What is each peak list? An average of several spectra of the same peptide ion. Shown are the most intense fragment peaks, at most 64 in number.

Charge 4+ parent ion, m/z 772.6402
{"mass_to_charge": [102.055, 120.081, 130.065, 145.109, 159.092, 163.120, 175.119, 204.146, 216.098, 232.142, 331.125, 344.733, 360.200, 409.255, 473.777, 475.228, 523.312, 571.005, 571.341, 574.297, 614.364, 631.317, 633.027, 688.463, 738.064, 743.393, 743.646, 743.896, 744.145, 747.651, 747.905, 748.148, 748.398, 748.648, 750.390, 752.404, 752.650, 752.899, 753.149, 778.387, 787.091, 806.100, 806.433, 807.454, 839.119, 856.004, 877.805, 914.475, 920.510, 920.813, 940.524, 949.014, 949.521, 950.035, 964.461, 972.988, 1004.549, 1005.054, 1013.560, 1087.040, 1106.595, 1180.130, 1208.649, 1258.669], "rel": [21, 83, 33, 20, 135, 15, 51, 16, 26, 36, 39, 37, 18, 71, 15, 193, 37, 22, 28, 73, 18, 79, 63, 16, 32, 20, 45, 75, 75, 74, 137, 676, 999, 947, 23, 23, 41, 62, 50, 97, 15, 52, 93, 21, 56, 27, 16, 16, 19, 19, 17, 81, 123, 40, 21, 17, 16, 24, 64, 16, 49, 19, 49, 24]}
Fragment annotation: [(175.119, "y1"), (688.463, "y4"), (344.733, "y4²⁺"), (409.255, "y5²⁺"), (473.777, "y6²⁺"), (523.312, "y7²⁺"), (232.142, "b1"), (360.200, "b2"), (475.228, "b3"), (574.297, "b4"), (631.317, "b5"), (778.387, "b6"), (964.461, "b7"), (614.364, "y9-H3PO4²⁺"), (856.004, "y13-H3PO4²⁺"), (1013.560, "y16-H3PO4²⁺"), (1106.595, "y17-H3PO4²⁺"), (1180.130, "y18-H3PO4²⁺"), (1208.649, "y19-H3PO4²⁺"), (972.988, "b16-H3PO4²⁺"), (1087.040, "b18-H3PO4²⁺"), (204.146, "a1"), (750.390, "a6"), (748.148, "p-H3PO4⁴⁺"), (102.055, "Imm-E"), (120.081, "Imm-F"), (159.092, "Imm-W"), (145.109, "tag ion"), (748.398, "p-H3PO4⁴⁺ iso1"), (748.648, "p-H3PO4⁴⁺ iso2")]
Assignment: (itraq4)-SQDVGFWEGEVVRELS(ph)VEEQIK(itraq4)R - confident
PTMs: an iTRAQ 4-plex tag on the N-terminus, phosphorylation on S16 and an iTRAQ 4-plex tag on K22
Formula: C127[13C]6H212N35[15N]2O45P
Monoisotopic mass: 3086.5318 Da
Share of listed intensity explained: 72%
From protein: LIM domain and actin-binding protein 1 (Lima1, Q9ERG0)
Order not fixed by the main ion series: E8-S16, Q20-K22

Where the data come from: Sample source (organism): Mus musculus. Fragment ions were generated by HCD.